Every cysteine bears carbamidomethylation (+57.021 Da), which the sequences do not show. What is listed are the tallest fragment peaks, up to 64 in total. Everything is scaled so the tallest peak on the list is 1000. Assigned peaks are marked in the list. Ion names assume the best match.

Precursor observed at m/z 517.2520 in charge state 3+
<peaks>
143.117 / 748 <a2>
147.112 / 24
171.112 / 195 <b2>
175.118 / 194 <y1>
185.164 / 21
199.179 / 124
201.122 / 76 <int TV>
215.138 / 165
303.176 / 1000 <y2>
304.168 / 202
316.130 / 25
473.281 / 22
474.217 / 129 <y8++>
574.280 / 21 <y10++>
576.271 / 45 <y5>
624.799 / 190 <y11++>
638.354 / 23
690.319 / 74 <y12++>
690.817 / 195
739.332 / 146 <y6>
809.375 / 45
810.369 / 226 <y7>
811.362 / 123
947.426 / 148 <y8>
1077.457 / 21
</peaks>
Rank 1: GLMTTVHAYTGDQR - 99%
Modified residues: none
Formula: C65H104N20O22S
Error: -0.8 ppm
Matched intensity: 76%
Cleavages seen: 9 of 13
Residues the ladder does not order: G1-L2, T5-V6, T10-D12

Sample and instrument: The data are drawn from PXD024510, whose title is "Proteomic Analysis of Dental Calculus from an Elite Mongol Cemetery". Sample conditions: organism: Homo sapiens; material: dental calculus (archaeological); extract: SP3 protein extraction, trypsin digest. The digestion used trypsin. The mass spectrometer was Q Exactive.